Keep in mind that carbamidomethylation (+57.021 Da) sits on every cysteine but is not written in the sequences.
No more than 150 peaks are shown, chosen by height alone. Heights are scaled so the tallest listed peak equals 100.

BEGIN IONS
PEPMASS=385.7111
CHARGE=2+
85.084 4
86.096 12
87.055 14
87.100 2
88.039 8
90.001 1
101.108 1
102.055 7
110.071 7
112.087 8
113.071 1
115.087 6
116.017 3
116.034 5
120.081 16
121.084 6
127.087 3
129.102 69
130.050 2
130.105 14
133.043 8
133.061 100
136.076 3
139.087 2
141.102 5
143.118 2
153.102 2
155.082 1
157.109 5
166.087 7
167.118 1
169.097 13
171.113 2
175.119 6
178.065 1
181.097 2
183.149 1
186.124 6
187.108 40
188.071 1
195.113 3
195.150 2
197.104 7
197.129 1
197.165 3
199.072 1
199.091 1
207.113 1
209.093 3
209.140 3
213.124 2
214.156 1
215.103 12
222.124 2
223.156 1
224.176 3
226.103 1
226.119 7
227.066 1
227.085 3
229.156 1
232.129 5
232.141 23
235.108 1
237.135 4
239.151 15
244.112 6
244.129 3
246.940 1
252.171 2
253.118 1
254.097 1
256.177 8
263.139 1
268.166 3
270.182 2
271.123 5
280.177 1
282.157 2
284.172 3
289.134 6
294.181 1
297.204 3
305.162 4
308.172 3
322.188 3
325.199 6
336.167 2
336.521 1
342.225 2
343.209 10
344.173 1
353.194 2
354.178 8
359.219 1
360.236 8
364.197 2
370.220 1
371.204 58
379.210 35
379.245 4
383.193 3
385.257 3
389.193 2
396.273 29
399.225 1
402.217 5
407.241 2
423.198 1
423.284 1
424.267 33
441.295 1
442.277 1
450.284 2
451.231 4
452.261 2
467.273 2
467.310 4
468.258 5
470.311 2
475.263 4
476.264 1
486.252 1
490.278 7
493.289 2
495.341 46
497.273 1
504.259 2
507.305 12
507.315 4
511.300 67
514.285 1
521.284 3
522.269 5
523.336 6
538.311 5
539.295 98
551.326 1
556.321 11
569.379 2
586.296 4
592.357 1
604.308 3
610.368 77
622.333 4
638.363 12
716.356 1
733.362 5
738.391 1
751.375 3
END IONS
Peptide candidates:
1. DVRPAVN 98%
Elemental formula: C32H55N11O11
Monoisotopic mass: 769.4083 Da
Precursor mass error: -0.8 ppm
Cleavages seen: 5 of 6
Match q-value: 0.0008
From protein: Probable holocytochrome-c-type synthase (cchl-1, P53703)
Location: 235-241
Organism: Caenorhabditis elegans
Precursor neutral mass: 769.408 Da
Termini: one end was not made by the enzyme
Order taken from the database: D1-V2
Fragment annotation: 87.06: immonium N; 88.04: a1; 112.09: immonium R-NH3; 116.03: y1-NH3; 133.06: y1; 187.11: a2; 215.10: b2; 226.12: b4-NH3++; 232.13: y2; 268.17: internal PAV; 325.20: internal RPA; 343.21: a3; 353.19: b3-H2O; 354.18: b3-NH3; 371.20: b3; 383.19: y4-NH3; 424.27: internal VRPA; 451.23: b4-NH3; 468.26: b4; 511.30: a5; 521.28: b5-H2O; 522.27: b5-NH3; 539.30: b5; 556.32: y5; 610.37: a6; 638.36: b6

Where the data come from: Sample organism: Caenorhabditis elegans. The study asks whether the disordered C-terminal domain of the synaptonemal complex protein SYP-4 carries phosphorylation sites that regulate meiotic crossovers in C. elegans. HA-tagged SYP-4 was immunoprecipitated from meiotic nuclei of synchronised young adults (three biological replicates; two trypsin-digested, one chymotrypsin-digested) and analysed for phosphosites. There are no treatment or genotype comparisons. Experimental condition: strain: syp-4::ha(ie29); gfp::cosa-1(meIs8); genotype: HA-tagged SYP-4, GFP-tagged COSA-1; material: meiotic nuclei from germline; time: young adult (48 hours after L1); medium: peptone-enriched nematode growth medium with E. coli OP50; treatment: bait: anti-HA antibody (SYP-4::HA); extract: anti-HA immunoprecipitation, in-gel digestion. Proteolysis was carried out with chymotrypsin.